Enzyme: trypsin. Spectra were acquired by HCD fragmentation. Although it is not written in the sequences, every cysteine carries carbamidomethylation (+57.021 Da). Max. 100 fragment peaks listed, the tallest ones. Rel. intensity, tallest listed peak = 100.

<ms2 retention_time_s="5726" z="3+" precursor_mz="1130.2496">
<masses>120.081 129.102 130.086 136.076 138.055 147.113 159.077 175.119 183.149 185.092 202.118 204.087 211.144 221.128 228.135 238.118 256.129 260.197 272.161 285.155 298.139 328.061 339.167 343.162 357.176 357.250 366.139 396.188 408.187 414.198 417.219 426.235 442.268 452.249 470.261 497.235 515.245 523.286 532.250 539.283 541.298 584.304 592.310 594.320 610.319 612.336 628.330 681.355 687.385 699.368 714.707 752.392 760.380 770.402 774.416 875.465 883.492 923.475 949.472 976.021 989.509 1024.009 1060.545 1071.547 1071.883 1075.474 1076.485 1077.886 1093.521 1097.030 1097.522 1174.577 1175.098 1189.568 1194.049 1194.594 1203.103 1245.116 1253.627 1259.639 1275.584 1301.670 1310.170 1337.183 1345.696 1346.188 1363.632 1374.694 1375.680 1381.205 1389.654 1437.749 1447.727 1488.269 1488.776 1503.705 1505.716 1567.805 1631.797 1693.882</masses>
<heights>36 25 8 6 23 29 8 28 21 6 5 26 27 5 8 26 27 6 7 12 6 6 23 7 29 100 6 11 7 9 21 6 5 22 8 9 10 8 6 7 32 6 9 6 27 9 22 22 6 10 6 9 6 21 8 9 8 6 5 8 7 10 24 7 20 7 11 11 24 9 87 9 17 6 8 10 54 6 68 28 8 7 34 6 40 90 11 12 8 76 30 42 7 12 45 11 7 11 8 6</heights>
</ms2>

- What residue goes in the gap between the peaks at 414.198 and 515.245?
  Between the peaks lies a gap of 101.047, matching threonine (T), for which the residue mass is 101.048.

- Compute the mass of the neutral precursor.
  3387.727 Da [(m/z − 1.00728) × 3].

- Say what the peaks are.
  - y1+ +K, 147.113
- y2+ +L, 260.197
- y3+ +P, 357.250
- y6+ +CGL, 687.385
- y7+ +S, 774.416
- y8+ +T, 875.465
- y9+ +N, 989.509
- y10+ +A, 1060.545
- y12+ +QA, 1259.639
- y14+ +ED, 1503.705
- y15+ +K, 1631.797
- y17++ +TL, 923.475
- y19++ +SN, 1024.009
- y23++, 1203.103
- y24++ +T, 1253.627
- y25++ +L, 1310.170
- y26++ +A, 1345.696
- y27++ +A, 1381.205
- y28++ +L, 1437.749
- y29++ +T, 1488.269
- b2+ +AS, 159.077
- b3+ +P, 256.129
- b4+ +S, 343.162
- b5+ +A, 414.198
- b6+ +T, 515.245
- b7+ +L, 628.330
- b8+ +A, 699.368
- b9+ +A, 770.402
- b10+ +L, 883.492
- y1-H2O+, 129.102
- y1-NH3+, 130.086
- y20-H2O++, 1071.547
- y23-NH3++, 1194.594
- y24-NH3++, 1245.116
- y26-NH3++, 1337.183
- b3-H2O+, 238.118
- b5-H2O+, 396.188
- b6-H2O+, 497.235
- b7-H2O+, 610.319
- b8-H2O+, 681.355
- b9-H2O+, 752.392
- a3+, 228.135
- int(LP-CO), 183.149
- int(SP), 185.092
- int(LP), 211.144
- int(LTG), 272.161
- int(PSAT), 357.176
- int(PSATL), 470.261
- int(PSATLA), 541.298
- y26++ M+1, 1346.188

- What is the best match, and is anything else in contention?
  ASPSATLAALTGSTISNTLKEDQAANTSCGLPLK
Confidence: 99%
Alternative assignments: none

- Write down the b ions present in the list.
  b2, b3, b4, b5, b6, b7, b8, b9 and b10.

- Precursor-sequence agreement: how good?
  Referenced to the computed m/z of 1130.2470, the error is +2.3 ppm.

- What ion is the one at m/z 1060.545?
  m/z 1060.545, ion y10+, the last 10 residues (ANTSCGLPLK), charge 1+.